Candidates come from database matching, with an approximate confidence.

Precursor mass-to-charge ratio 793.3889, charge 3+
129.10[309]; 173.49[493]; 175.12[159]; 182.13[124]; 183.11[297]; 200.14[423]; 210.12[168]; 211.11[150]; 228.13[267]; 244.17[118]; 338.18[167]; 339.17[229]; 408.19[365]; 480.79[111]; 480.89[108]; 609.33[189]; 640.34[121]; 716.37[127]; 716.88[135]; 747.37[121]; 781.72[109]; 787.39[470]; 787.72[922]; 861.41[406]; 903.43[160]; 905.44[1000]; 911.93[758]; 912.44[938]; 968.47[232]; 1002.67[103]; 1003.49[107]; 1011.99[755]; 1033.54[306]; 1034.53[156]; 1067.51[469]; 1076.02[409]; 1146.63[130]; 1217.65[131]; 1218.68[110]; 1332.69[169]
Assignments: y8 at 905.44 | y16 2+ 13C at 912.44 | precursor-NH3 3+ at 787.72 | y16 2+ at 911.93 | y18 2+ at 1011.99 | precursor-H2O 3+ at 787.39 | y19-NH3 2+ at 1067.51 | a2 at 200.14 | y19 2+ at 1076.02 | y15 2+ at 861.41 | y9 at 1033.54 | b2 at 228.13 | y17 2+ at 968.47 | b3-NH3 at 339.17 | y11 2+ at 609.33 | y12 at 1332.69 | b2-H2O at 210.12 | b3-H2O at 338.18 | y16-NH3 2+ at 903.43 | y1 at 175.12 | b2-NH3 at 211.11 | y13 2+ 13C at 716.88 | y11 at 1217.65 | y10 at 1146.63 | y13 2+ at 716.37 | y6 at 747.37 | b6-NH3 at 640.34 | y18-NH3 2+ at 1003.49
Possible peptides:
#1 QVQSLTC[Carboxymethyl]EVDALKGTNESLER, probability 99%
Mods: carboxymethylation on C7
Chemical formula: C97H164N28O39S
Backbone bonds with an ion: 13 of 20
Observed mass: 2377.145 Da
Residues whose order the peaks leave open: Q1-V2, C7-E8, G14-T15, N16-E20

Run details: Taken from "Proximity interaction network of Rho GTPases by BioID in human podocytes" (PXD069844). This one is from Homo sapiens. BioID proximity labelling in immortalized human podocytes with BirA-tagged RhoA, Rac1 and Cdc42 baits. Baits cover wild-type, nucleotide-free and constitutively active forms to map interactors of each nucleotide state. Sample details: material: immortalized podocytes, streptavidin pulldown; treatment: BioID bait Cdc42; genotype: wild type. Proteolysis was carried out with trypsin. Data were collected on Orbitrap Fusion.